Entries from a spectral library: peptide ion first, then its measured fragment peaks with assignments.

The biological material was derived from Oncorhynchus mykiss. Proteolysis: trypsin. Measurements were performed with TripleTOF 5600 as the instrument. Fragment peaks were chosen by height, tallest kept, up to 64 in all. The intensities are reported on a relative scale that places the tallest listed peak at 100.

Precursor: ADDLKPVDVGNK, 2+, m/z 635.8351
209.094 4
226.117 4
231.055 4
261.157 6 y2
283.140 8
302.096 47 b3
303.105 4
312.160 11 b6-NH3(2+)
318.178 10 y3
383.229 8
387.192 12
415.188 19 b4
417.244 23 y4
432.246 6
468.221 6
532.282 9 y5
542.798 6 y10(2+)
582.277 6
600.312 9 y11(2+)
613.770 5
631.347 6 y6
668.359 5
698.618 4
710.372 4 y7-H2O
711.375 8 y7-NH3
728.395 81 y7
758.290 4
824.471 4
826.427 4 a8
839.462 6 y8-NH3
854.427 25 b8
856.489 30 y8
877.361 4
940.464 4
954.460 2
954.511 4
969.578 4 y9
1097.566 4
1125.626 4
1170.378 2
1252.624 6
1270.658 100 p
Probability correct: 99%

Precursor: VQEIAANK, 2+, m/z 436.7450
203.105 13
226.126 7
228.133 27 b2
237.133 7
240.101 7
242.145 7
261.157 9 y2
299.168 7
332.190 13 y3
354.831 9
372.848 9
375.225 9
380.155 16
382.833 11
400.845 100
403.222 19 y4
414.226 16
416.273 15
418.857 39
428.225 27 p-NH3(2+)
499.245 11
516.313 24 y5
528.285 9
554.707 11
569.703 14
620.351 9
627.360 9
629.394 9
630.403 11
645.354 85 y6
646.374 12
674.386 9
689.316 13
726.406 7
727.395 7
756.394 22 y7-NH3
759.365 13
770.183 4
773.422 28 y7
774.377 4
787.392 4
796.408 4
850.491 4
855.306 4
960.299 4
1066.516 2
Probability correct: 99%

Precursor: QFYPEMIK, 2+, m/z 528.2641
200.144 2
201.121 7
203.117 4
215.147 4
217.135 6
227.100 25 internal-PE
230.130 19
231.115 17
248.138 12 a2
258.123 26 b2-H2O
260.194 11 y2
276.135 6 b2
309.175 12 y5(2+)
358.138 22 internal-PEM
390.697 6 y6(2+)
391.234 22 y3
394.172 6
421.184 16 b3-H2O
456.817 6
471.227 8 internal-PEMI
502.256 8 y4-H2O
520.276 12 y4
521.209 7
617.334 100 y5
630.292 5
644.360 5
647.293 13 b5-H2O
742.459 6
778.314 13 b6-H2O
778.384 4
779.467 4
780.398 46 y6
856.568 5
857.486 4
868.389 5
891.436 2
892.394 4 b7-NH3
898.518 5
900.502 2
909.463 2 y7-H2O
927.450 5 y7
928.471 4
942.463 2
946.434 2
1037.509 57
1110.584 10
1111.555 1
1111.636 2
1235.620 2
1258.581 1
1317.293 1
1336.818 2
1367.609 1
Probability correct: 99%

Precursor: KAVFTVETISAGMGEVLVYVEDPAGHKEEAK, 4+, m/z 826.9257
201.121 8 y2-NH3
213.156 8
218.148 8 y2
235.145 17 internal-VY-CO
249.152 7
262.118 7
263.139 18 internal-VY
266.157 7
277.156 8
284.162 7
286.140 14 internal-GEV
330.178 12
375.208 7
399.220 8
413.201 10
446.219 7
459.214 8 y4-NH3
475.287 8
476.246 11
483.754 10 y9(2+)
491.267 14
529.309 7 b5-H2O
541.266 12 y10(2+)
547.330 17 b5
604.334 20 y5
614.265 11
620.310 9
628.384 10 b6-H2O
632.262 8
646.392 18 b6
736.856 10 y13(2+)
737.368 9
741.397 9 y6
759.395 7
775.425 26 b7
786.388 16 y14(2+)
786.901 10
820.403 7
842.935 10 y15(2+)
843.417 9
858.465 50 b8-H2O
869.415 9
876.481 64 b8
948.498 13 y9-H2O
966.504 100 y9
971.542 7 b9-H2O
985.483 13 y18(2+)
986.002 7
989.575 23 b9
1058.604 9 b10-H2O
1081.523 21 y10
1147.647 7 b11
1158.611 8
1192.574 7 y11-H2O
1193.532 7 y11-NH3
1204.646 23 b12
1210.577 37 y11
1309.636 34 y12
1454.676 8 y13-H2O
1472.701 44 y13
1783.938 7 y16
2158.038 20 y20
2229.114 7 y21
2316.089 13 y22
Probability correct: 98%